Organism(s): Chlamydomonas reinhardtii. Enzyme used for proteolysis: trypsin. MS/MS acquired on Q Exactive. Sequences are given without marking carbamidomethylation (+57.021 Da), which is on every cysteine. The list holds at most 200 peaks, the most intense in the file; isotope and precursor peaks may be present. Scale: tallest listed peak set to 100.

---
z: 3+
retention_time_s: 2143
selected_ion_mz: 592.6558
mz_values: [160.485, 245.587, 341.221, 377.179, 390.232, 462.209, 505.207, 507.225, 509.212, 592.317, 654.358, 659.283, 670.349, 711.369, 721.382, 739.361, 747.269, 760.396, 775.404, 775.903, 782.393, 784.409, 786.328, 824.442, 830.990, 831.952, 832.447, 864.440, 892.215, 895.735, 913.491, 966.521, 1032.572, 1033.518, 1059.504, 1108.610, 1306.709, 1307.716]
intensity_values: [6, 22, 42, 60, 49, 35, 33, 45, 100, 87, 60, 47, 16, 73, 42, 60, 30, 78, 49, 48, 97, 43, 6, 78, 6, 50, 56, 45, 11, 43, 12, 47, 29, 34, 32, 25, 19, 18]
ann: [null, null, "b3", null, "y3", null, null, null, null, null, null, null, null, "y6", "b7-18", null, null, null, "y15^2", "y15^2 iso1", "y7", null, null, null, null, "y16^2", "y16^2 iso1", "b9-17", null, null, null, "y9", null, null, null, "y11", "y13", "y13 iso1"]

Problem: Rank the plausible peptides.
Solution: IINEPTAAALAYGTDKK (secure)